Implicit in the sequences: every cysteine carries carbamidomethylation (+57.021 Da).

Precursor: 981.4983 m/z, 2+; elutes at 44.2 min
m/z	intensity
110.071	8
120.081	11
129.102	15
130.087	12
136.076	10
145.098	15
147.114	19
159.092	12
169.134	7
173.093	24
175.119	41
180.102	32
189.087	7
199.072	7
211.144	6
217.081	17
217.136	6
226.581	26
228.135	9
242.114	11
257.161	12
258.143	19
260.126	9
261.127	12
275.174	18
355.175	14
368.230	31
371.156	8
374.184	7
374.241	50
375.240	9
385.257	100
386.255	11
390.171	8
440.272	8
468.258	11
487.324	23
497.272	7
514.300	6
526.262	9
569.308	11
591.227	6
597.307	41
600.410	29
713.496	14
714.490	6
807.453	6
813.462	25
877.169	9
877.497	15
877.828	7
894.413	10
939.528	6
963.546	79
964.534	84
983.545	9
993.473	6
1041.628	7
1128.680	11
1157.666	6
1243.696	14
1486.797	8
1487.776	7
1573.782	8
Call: TASESDQDSDNVILIVQK
ID confidence: confident
PTMs: none | Chemical formula: C81H136N22O34 | Mass error: +11.8 ppm | Share of listed intensity explained: 30% | Organism: Arabidopsis thaliana | Order not shown by the fragments: T1-A2, E4-S5, D10-V12
Interpreted peaks: 374.241 [y3], 600.410 [y5], 173.093 [b2], 487.324 [y4], 147.114 [y1], 258.143 [y2-NH3], 275.174 [y2], 145.098 [a2], 129.102 [y1-H2O], 713.496 [y6], 1243.696 [y11], 130.087 [y1-NH3], 257.161 [y2-H2O], 242.114 [b3-H2O], 1128.680 [y10], 260.126 [b3], 371.156 [b4-H2O], 1486.797 [y13], 1041.628 [y9], 591.227 [b6]

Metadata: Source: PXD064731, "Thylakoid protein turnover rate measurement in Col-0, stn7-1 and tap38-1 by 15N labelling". Sample: Arabidopsis thaliana. Sample details: strain: Col-0; genotype: wild type; treatment: 15N metabolic labelling. For digestion, trypsin was used. The measurements used Orbitrap Exploris 240 as the mass spectrometer and HCD for fragmentation.